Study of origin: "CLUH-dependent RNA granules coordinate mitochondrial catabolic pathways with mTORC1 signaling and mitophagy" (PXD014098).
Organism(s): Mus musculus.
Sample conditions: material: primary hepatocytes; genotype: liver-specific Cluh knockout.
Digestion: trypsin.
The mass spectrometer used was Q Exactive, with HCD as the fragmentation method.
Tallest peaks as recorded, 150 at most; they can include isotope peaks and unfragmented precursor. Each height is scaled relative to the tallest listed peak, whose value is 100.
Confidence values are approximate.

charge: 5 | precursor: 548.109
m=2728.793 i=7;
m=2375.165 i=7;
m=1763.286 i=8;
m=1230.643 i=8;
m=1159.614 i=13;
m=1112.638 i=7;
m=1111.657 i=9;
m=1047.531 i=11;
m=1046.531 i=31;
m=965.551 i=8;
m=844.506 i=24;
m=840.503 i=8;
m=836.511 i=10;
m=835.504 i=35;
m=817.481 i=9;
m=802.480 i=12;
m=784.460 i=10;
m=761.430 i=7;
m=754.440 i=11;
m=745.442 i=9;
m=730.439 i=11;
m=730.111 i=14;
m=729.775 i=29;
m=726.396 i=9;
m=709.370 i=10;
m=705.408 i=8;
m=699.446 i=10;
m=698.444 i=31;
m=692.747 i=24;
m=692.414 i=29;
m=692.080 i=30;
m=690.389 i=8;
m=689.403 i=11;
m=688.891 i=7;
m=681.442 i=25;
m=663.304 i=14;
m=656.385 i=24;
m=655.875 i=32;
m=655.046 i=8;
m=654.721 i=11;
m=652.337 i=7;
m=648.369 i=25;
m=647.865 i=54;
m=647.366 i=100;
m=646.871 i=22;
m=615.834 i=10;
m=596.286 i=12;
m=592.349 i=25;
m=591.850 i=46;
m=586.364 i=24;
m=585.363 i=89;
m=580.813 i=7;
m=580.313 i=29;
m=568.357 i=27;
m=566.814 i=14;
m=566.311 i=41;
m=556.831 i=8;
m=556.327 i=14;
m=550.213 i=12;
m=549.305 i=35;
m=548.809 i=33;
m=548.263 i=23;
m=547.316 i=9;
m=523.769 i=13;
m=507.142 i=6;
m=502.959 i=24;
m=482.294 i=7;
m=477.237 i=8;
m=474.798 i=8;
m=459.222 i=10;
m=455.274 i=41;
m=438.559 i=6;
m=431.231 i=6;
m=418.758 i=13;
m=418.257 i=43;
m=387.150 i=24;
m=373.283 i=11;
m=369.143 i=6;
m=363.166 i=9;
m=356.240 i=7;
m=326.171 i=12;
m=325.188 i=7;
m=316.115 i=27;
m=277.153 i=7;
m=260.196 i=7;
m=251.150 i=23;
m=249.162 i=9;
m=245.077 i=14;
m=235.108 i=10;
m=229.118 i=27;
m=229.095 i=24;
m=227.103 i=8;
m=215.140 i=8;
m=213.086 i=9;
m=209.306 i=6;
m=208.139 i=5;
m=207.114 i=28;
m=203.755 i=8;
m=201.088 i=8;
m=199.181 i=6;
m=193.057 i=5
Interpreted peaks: 260.196 is y2 +IK, 373.283 is y3 +I, 585.363 is y5 +PD, 698.444 is y6 +I, 835.504 is y7 +H, 418.257 is y7 2+, 474.798 is y8 2+ +L, 1111.657 is y9 +Y, 556.327 is y9 2+, 591.850 is y10 2+ +A, 655.875 is y11 2+ +Q, 705.408 is y12 2+ +V, 502.959 is y13 3+ +P, 692.080 is y19 3+, 729.775 is y20 3+ +L, 316.115 is b3 +ADE, 387.150 is b4 +A, 550.213 is b5 +Y, 663.304 is b6 +L, 1046.531 is b10, 523.769 is b10 2+, 1159.614 is b11 +L, 580.313 is b11 2+, 1230.643 is b12 +A, 615.834 is b12 2+, 817.481 is y7-H2O, 646.871 is y11-H2O 2+, 647.366 is y11-NH3 2+, 369.143 is b4-H2O, 201.088 is internal-EA, 207.114 is internal-AY-CO, 213.086 is internal-PD, 229.118 is internal-DI, 235.108 is internal-AY, 245.077 is internal-DE, 249.162 is internal-YL-CO, 251.150 is internal-LH, 277.153 is internal-YL, 325.188 is internal-PVQ, 326.171 is internal-IPD, 363.166 is internal-QAY, 477.237 is internal-EAYL, 418.758 is y7 2+ M+1, 556.831 is y9 2+ M+1, 580.813 is b11 2+ M+1, 586.364 is y5 M+1, 592.349 is y10 2+ M+1, 647.865 is y11-NH3 2+ M+1, 648.369 is y11-NH3 2+ M+2, 692.414 is y19 3+ M+1, 692.747 is y19 3+ M+2, 699.446 is y6 M+1, 730.111 is y20 3+ M+1, 730.439 is y20 3+ M+2, 836.511 is y7 M+1, 1047.531 is b10 M+1
Putative peptide: ADEAYLIGRGLAPVQAYLHIPDIIK
Chance of being right: 99%
Theoretical neutral mass: 2735.5010 Da
Bond coverage: 17 of 24
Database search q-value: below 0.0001
Observed mass: 2735.509 Da